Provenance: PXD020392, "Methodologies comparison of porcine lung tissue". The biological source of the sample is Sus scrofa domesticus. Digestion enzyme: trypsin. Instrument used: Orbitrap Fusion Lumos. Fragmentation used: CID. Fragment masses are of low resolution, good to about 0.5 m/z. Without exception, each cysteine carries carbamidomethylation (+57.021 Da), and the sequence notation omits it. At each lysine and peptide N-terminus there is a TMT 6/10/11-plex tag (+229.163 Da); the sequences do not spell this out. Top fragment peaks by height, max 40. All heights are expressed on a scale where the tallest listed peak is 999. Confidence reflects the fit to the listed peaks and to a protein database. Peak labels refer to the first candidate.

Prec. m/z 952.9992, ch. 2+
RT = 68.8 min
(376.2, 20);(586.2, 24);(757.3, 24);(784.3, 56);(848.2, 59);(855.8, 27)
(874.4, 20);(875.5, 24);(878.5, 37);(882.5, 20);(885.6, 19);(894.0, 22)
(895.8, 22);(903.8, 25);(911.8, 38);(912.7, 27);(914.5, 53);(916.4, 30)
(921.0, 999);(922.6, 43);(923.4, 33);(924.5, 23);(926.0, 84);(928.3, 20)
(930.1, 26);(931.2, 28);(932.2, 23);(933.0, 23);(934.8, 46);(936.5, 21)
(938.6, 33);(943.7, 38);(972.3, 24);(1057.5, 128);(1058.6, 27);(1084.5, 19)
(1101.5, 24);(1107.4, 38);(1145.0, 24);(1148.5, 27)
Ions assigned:
ion	m/z
b3	586.2
y7	757.3
b5	848.2
y11	1057.5
y11 isotope	1058.6
b9	1148.5
Matches:
1. VEQM(+15.99)DGGGEGLLSLVR	probable, 90%
Modifications: oxidation on M4
Calculated mass: 1903.9876 Da
Explained intensity: 13%
Residues whose order the peaks leave open: V1-Q3, M4-D5, G6-E9, G10-R16